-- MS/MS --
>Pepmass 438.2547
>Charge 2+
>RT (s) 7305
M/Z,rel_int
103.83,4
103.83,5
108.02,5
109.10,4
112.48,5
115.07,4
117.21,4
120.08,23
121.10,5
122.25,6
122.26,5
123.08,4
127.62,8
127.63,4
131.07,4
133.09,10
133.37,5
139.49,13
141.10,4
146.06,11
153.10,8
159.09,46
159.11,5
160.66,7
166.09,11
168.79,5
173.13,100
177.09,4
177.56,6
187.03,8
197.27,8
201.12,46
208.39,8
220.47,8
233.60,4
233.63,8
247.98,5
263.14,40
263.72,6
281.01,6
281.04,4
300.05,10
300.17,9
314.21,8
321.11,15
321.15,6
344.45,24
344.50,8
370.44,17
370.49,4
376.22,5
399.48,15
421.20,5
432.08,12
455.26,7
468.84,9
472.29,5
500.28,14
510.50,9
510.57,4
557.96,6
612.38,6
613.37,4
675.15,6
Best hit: SLLWIPF
Confidence: 90%
PTMs: none | Mass error: -0.5 ppm | Intensity explained: 45% | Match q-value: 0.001 | From protein: 1-acyl-sn-glycerol-3-phosphate acyltransferase (plsC, P26647) | Protein positions: 97-103 | Observed mass: 874.495 Da | Specificity: one end was not made by the enzyme | Order not fixed by the main ion series: S1-L2
Labelled peaks:
166.09  y1 +F
263.14  y2 +P
376.22  y3 +I
201.12  b2 +SL
314.21  b3 +L
500.28  b4 +W
613.37  b5 +I
173.13  a2
472.29  a4
300.17  int. LW
120.08  F immonium
159.09  W immonium

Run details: A multicistronic plasmid carrying several genes relevant to a synthetic cell, forming a partial minimal genome, was expressed in the recombinant PURE cell-free system. Experimental condition: material: cell-free expression reaction (PURE system); time: 16 h at 37 °C; extract: tryptic digest. Protein digestion was performed with trypsin. These spectra were measured on Q Exactive.